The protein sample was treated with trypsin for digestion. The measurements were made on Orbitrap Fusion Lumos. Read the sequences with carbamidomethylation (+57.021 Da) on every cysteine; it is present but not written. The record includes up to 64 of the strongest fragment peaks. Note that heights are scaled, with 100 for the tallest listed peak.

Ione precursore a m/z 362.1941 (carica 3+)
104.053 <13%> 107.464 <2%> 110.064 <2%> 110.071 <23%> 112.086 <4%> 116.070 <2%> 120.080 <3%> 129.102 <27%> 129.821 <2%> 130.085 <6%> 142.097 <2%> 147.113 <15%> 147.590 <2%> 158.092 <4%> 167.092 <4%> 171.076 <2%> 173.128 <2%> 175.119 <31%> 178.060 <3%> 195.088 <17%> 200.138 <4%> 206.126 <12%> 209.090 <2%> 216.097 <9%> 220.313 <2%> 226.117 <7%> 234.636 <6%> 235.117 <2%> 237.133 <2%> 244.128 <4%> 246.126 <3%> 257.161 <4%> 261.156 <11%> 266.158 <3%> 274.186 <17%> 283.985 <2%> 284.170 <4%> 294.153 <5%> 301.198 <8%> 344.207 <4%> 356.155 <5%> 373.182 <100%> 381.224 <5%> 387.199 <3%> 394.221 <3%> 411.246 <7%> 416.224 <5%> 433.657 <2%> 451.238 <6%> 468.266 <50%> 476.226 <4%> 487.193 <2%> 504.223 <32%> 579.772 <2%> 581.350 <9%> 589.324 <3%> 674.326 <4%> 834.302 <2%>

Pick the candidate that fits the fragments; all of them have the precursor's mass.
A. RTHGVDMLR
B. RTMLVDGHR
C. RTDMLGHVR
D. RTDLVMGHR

Chosen: C (RTDMLGHVR). b and y ions that find a matching peak: 1 for A, 2 for B, 10 for C and 3 for D.

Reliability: 0.99
Identified fragments:
* 104.053 = M immonium
* 110.071 = H immonium
* 112.086 = R-NH3 immonium
* 158.092 = y1-NH3
* 167.092 = GH-CO internal
* 175.119 = y1
* 195.088 = GH internal
* 206.126 = y3^2+
* 234.636 = y4^2+
* 237.133 = HV internal
* 257.161 = y2-NH3
* 274.186 = y2
* 294.153 = GHV internal
* 356.155 = b3-NH3
* 373.182 = b3
* 394.221 = y3-NH3
* 411.246 = y3
* 451.238 = y4-NH3
* 468.266 = y4
* 476.226 = a4
* 487.193 = b4-NH3
* 504.223 = b4
* 581.350 = y5
* 674.326 = b6